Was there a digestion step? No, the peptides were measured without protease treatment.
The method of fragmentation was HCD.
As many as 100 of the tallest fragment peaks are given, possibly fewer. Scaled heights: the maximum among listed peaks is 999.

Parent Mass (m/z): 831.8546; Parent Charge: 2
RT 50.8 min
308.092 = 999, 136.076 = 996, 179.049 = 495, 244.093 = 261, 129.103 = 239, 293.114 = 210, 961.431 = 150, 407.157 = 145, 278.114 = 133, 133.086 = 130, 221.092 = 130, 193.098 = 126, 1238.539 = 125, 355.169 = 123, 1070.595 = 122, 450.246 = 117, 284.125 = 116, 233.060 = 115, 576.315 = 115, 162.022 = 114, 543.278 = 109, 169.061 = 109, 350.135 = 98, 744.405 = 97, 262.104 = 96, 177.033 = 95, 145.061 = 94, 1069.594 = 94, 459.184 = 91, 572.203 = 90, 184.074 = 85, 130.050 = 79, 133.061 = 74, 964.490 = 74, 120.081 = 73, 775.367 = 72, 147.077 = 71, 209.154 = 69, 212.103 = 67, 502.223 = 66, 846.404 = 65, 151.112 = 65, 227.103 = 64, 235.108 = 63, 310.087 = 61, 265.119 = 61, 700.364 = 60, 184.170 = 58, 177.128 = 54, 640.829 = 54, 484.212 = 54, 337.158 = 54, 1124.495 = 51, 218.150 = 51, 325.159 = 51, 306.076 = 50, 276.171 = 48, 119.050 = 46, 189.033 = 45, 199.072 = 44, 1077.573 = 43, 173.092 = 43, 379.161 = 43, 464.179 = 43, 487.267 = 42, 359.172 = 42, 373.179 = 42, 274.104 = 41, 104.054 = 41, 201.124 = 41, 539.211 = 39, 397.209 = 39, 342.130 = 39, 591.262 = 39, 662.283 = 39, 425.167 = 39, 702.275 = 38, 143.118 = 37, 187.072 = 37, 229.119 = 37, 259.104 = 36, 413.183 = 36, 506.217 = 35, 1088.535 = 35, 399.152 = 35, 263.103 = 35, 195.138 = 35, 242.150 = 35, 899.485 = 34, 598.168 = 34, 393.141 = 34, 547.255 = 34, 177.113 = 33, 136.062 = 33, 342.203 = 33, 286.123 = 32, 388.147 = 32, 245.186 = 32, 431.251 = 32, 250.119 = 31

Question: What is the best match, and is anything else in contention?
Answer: ATMKDDLADYGGYEGG - 99%

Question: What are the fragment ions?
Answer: 136.076 Imm-Y | 244.093 y3-H2O | 961.431 b9 | 407.157 y4-H2O | 278.114 internal-YGG | 1238.539 b12 | 350.135 internal-ADY | 262.104 y3 | 133.061 y2 | 775.367 b7 | 846.404 b8 | 1124.495 b10 | 173.092 b2 | 464.179 y5-H2O | 104.054 Imm-M | 539.211 y6 | 591.262 b11(2+) | 662.283 b6 | 425.167 y4 | 702.275 y7 | 393.141 internal-DYGG | 547.255 b5 | 286.123 b3-H2O

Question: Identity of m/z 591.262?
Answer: Ion: b11(2+). m/z: 591.262. Corresponds to the first 11 residues (ATMKDDLADYG), charge 2+.

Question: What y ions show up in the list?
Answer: y2, y3, y4, y6 and y7.